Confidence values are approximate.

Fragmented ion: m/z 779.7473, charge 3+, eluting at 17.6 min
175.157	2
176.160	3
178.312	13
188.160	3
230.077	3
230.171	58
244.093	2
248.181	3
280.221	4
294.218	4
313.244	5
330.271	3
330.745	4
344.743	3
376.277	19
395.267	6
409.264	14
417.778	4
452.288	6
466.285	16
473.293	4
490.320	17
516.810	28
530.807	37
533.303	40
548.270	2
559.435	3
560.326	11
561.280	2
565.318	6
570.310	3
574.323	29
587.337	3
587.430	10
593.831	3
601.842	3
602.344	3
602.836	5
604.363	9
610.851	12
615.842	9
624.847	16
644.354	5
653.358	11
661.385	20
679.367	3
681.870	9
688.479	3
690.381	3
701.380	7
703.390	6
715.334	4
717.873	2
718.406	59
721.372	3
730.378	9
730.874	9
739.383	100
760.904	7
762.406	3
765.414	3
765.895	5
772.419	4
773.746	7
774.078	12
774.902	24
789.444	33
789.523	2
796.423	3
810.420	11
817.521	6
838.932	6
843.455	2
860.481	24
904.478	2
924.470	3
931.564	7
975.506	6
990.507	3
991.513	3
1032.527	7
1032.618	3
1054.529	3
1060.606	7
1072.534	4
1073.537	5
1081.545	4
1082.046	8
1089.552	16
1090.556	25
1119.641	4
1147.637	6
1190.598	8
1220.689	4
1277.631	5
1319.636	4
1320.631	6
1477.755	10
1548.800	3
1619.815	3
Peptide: (tmt)-K(tmt)TENESTGGDAAGGNNK(tmt)
Conf.: secure
Molecular formula: C87[13C]12H164N25[15N]3O36; Precursor error: +1.0 ppm; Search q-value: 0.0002
Peak annotations: 376.277 [y(1)], 490.320 [y(2)], 604.363 [y(3)], 661.385 [y(4)], 718.406 [y(5)], 789.444 [y(6)], 860.481 [y(7)], 975.506 [y(8)], 1032.527 [y(9)], 1089.552 [y(10)], 1190.598 [y(11)], 1277.631 [y(12)], 587.430 [b(1)], 294.218 [b(1)++], 688.479 [b(2)], 344.743 [b(2)++], 817.521 [b(3)], 409.264 [b(3)++], 931.564 [b(4)], 466.285 [b(4)++], 1060.606 [b(5)], 530.807 [b(5)++], 1147.637 [b(6)], 574.323 [b(6)++], 624.847 [b(7)++], 653.358 [b(8)++], 681.870 [b(9)++], 1477.755 [b(10)], 739.383 [b(10)++], 1548.800 [b(11)], 774.902 [b(11)++], 810.420 [b(12)++], 838.932 [b(13)++], 924.470 [b(15)++], 473.293 [y(2)-NH3], 587.337 [y(3)-NH3], 644.354 [y(4)-NH3], 701.380 [y(5)-NH3], 772.419 [y(6)-NH3], 843.455 [y(7)-NH3], 1072.534 [y(10)-NH3], 565.318 [b(6)-H2O++], 615.842 [b(7)-H2O++], 730.378 [b(10)-H2O++], 730.874 [b(10)-NH3++], 765.895 [b(11)-H2O++], 559.435 [a(1)], 789.523 [a(3)], 1032.618 [a(5)], 1119.641 [a(6)], 773.746 [parent-H2O+++], 774.078 [parent-NH3+++], 230.077 [internal GGD], 244.093 [internal EN], 230.171 [cleaved tag], 1073.537 [y(10)-NH3 13C]

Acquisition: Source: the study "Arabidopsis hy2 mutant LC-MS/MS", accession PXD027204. The sample under study is from Arabidopsis thaliana. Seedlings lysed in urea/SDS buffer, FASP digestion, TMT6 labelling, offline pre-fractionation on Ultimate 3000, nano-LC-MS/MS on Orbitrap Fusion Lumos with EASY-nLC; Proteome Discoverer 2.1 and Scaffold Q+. Sample conditions: strain: Col-4; material: seedlings; genotype: wild type; medium: half-strength Murashige and Skoog, 1% sucrose, agar; fraction: 5. The digestion used trypsin. The peptide ions were fragmented by HCD; the mass spectrometer was Orbitrap Fusion Lumos.